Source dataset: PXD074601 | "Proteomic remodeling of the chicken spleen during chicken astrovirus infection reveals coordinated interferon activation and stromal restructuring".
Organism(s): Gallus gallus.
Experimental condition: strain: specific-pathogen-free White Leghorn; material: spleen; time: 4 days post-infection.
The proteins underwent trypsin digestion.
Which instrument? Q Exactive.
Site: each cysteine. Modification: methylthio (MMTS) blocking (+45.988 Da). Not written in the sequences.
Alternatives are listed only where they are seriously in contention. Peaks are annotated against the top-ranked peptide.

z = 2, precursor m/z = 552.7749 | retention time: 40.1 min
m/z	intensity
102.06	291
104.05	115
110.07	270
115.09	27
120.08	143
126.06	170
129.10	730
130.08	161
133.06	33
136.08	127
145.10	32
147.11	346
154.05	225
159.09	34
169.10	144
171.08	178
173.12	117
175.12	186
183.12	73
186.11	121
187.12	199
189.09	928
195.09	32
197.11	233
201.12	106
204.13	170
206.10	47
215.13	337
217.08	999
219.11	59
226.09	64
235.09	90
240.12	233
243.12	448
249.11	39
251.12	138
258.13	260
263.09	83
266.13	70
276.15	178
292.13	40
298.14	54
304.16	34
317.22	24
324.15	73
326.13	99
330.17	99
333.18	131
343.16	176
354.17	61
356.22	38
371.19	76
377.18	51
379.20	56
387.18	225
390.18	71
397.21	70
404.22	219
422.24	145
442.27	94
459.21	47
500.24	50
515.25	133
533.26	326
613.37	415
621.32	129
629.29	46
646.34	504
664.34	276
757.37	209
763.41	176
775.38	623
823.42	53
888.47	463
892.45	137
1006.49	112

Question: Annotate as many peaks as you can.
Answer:
- 102.06: imm(E)
- 147.11: y1
- 189.09: a2
- 217.08: b2
- 258.13: y4-H2O++
- 276.15: y2
- 330.17: b3
- 356.22: internal-IEI
- 371.19: internal-IEQ
- 387.18: y3-NH3
- 404.22: y3
- 459.21: b4
- 500.24: internal-EIEQ
- 515.25: y4-H2O
- 533.26: y4
- 646.34: y5
- 757.37: y6-H2O
- 775.38: y6
- 888.47: y7

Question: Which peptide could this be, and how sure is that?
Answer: SEIEIEQEK
Assignment confidence: secure, 99%
Other candidates: nothing close
Another precursor seems to contribute: VNEVNQFAGK, 2+, precursor 553.29. Ions: y2 204.13, b3 343.16, y4 422.24, y6 664.34, y7 763.41, y8 892.45, y9 1006.49